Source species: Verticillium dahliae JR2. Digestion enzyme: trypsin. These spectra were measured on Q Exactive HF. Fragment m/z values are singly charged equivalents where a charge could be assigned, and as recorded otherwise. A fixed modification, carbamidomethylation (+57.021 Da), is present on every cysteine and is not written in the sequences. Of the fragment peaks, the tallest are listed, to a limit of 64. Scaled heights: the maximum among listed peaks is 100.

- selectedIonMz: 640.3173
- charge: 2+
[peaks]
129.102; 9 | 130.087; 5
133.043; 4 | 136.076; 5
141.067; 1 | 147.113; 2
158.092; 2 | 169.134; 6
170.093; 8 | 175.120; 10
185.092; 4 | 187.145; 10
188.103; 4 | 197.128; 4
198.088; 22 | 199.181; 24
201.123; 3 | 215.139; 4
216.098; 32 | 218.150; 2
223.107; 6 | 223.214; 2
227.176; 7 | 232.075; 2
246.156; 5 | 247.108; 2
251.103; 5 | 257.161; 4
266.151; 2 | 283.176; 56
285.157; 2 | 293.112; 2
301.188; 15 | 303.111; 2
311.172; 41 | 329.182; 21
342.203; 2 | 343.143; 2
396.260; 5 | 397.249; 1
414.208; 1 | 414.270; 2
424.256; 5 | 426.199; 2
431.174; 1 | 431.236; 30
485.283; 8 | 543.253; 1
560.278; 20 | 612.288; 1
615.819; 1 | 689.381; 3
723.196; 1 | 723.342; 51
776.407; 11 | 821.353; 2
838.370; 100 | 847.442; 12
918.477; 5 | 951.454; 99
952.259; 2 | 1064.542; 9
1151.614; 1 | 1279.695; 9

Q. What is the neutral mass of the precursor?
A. It comes to 1278.620 Da, via (m/z − 1.00728) × 2.

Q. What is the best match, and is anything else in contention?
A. GGTIIDYEGQAR
Certainty: very strong
Lower-ranked matches: none

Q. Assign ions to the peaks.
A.
y1+	175.120
y2+	246.156
y4+	431.236
y5+	560.278
y6+	723.342
y7+	838.370
y8+	951.454
y9+	1064.542
b3+	216.098
b4+	329.182
y1-NH3+	158.092
y4-NH3+	414.208
y5-NH3+	543.253
b3-H2O+	198.088
b4-H2O+	311.172
b5-H2O+	424.256
a3+	188.103
a4+	301.188
int TI-CO	187.145
int TI-H2O	197.128
int II-CO	199.181
int TI	215.139
int II	227.176
int YE	293.112
int IID	342.203
immonium Y	136.076

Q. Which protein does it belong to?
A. UTP--glucose-1-phosphate uridylyltransferase (VDGE_03025, A0A444RQJ9), residues 374 to 385 (other genes whose proteins hold it: 1).